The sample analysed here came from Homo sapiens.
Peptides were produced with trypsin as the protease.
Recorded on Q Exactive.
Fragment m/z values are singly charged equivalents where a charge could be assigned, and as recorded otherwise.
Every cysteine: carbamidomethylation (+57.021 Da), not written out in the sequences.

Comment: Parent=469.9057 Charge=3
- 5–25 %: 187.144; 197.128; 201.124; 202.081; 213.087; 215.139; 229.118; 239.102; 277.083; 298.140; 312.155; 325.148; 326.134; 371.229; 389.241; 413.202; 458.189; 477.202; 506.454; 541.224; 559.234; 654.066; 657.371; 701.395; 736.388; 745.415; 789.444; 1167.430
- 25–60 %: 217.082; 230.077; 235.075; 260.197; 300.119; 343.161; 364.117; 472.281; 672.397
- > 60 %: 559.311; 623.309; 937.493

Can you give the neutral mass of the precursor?
M = (m/z − 1.00728) × 3 = 1406.695 Da.

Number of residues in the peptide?
Its length is 12 residues.

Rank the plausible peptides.
NDLDTLLSM[+15.9949]EIK (prob. 99%)

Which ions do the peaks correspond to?
a2	202.081
b2	230.077
y2	260.197
y5++	312.155
b3-H2O	325.148
b3-NH3	326.134
b3	343.161
int. SM[+15.9949]E	364.117
y3-H2O	371.229
y3	389.241
b4	458.189
int. LSM[+15.9949]E	477.202
b5-H2O	541.224
b5	559.234
y5-CH4SO	559.311
y5	623.309
y6-CH4SO	672.397
y6	736.388

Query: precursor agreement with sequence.
The calculated m/z is 469.9060, so the error is -0.7 ppm.

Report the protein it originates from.
Engulfment and cell motility protein 1 (ELMO1, Q92556), residues 684 to 695.

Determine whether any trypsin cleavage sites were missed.
Missed cleavages: none.